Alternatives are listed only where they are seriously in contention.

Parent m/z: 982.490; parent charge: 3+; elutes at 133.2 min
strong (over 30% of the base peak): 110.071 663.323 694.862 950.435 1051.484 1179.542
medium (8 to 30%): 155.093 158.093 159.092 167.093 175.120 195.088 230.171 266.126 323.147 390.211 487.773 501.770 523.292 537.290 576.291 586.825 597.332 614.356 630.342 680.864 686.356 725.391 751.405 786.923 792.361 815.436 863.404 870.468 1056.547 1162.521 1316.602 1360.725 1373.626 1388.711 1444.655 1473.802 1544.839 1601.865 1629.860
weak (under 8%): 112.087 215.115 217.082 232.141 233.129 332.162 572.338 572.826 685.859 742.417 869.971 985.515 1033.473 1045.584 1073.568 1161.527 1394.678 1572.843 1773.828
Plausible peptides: {"(tmt)-NNRQPYAVSELAGHQTSAESWGTGR": "secure"}
PTMs: a TMT 6/10/11-plex tag on the N-terminus
Molecular formula: C122[13C]4H194N39[15N]O42
Calculated monoisotopic mass: 2944.4379 Da
Share of listed intensity explained: 88%
Bond coverage: 20 of 24
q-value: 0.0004
Organism: Mus musculus
Precursor neutral mass: 2944.448 Da
Order not fixed by the main ion series: N1-R3, P5-Y6, G22-T23
Fragment matches: y1 = 175.120, y2 = 232.141, y4 = 390.211, y5 = 576.291, y6 = 663.323, y6^2+ = 332.162, y7 = 792.361, y8 = 863.404, y9 = 950.435, y10 = 1051.484, y11 = 1179.542, y12 = 1316.602, y13 = 1373.626, y14 = 1444.655, y17 = 1773.828, b3 = 614.356, b4 = 742.417, b6^2+ = 501.770, b7 = 1073.568, b7^2+ = 537.290, b8^2+ = 586.825, b9^2+ = 630.342, b10 = 1388.711, b10^2+ = 694.862, b11^2+ = 751.405, b12 = 1572.843, b12^2+ = 786.923, b13 = 1629.860, b13^2+ = 815.436, y1-NH3 = 158.093, y2-NH3 = 215.115, y10-H2O = 1033.473, y11-H2O = 1161.527, y11-NH3 = 1162.521, b3-NH3 = 597.332, b4-NH3 = 725.391, b6-NH3 = 985.515, b7-NH3 = 1056.547, b10-H2O^2+ = 685.859, a7 = 1045.584, a10 = 1360.725, a12 = 1544.839, a13 = 1601.865, internal GH-CO = 167.093, internal GH = 195.088, internal SE = 217.082, internal HQ = 266.126, internal GHQ = 323.147, imm. H = 110.071, imm. R-NH3 = 112.087, imm. W = 159.092, cleaved tag = 230.171, b10-H2O^2+ 13C = 686.356

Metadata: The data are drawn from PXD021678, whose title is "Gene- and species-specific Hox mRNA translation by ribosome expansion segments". Biological source: Mus musculus. Proteolysis: trypsin. The fragmentation method was HCD, and the measurements were made on LTQ Orbitrap Elite.